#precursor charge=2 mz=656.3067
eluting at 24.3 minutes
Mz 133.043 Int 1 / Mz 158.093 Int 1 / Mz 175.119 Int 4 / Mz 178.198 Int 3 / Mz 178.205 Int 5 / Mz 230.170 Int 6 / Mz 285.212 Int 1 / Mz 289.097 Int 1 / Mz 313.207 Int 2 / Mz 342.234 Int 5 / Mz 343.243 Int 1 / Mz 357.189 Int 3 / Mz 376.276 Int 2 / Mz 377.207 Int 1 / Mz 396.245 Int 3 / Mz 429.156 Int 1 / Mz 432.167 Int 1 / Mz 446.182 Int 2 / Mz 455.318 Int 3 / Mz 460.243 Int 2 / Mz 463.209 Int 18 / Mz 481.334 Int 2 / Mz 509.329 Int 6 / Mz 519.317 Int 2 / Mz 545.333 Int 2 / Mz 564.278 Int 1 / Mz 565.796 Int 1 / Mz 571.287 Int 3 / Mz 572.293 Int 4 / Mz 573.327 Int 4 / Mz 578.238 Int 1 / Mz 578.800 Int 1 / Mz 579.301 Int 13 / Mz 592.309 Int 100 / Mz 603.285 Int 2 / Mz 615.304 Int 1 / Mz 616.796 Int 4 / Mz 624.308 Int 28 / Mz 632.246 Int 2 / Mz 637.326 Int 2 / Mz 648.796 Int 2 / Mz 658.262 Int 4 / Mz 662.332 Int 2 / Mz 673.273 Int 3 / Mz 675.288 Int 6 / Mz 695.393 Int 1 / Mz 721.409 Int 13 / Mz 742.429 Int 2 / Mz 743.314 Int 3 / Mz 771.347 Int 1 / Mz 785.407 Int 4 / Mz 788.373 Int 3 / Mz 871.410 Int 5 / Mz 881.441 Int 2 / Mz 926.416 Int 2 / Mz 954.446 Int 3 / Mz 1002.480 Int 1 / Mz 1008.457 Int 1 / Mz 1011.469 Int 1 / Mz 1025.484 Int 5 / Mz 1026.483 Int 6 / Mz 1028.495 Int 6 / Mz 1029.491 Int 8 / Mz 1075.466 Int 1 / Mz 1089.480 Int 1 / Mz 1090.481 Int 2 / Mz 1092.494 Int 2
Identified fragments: y1 = 175.12 | y3 = 463.21 | y4 = 578.24 | y5 = 675.29 | y6 = 788.37 | b1 = 377.21 | b3 = 637.33 | y1-NH3 = 158.09 | y3-NH3 = 446.18 | y5-NH3 = 658.26 | y6-NH3 = 771.35 | y7-CH4SO = 871.41 | b2-CH4SO = 460.24 | b3-CH4SO = 573.33 | b5-CH4SO = 785.41 | precursor-CH4SO++ = 624.31 | Imm-C(cam) = 133.04 | intact tag = 230.17
Matches:
1. [+229.1629]-M[+15.9949]M[+15.9949]IPDC[+57.0215]QR	0.90
PTMs: a TMT 6/10/11-plex tag on the N-terminus, oxidation on M1, oxidation on M2 and carbamidomethylation on C6; Chemical formula: C49[13C]4H91N14[15N]O17S3; Theoretical neutral mass: 1310.5984 Da; From protein: Tubulin-specific chaperone A (Tbca, P48428); Species: Mus musculus; Precursor neutral mass: 1310.599 Da; Residues the ladder does not order: C6-Q7

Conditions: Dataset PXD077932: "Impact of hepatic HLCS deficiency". The sample is from Mus musculus. Experimental condition: run type: fraction series; material: liver; genotype: Hlcs floxed; time: 24 h fasted; tmt mix: eGFP-injected control and iCre-injected Hlcs liver knockout; fraction: 7. Protease used: trypsin. Fragmentation by HCD; spectra measured on Orbitrap Fusion Lumos.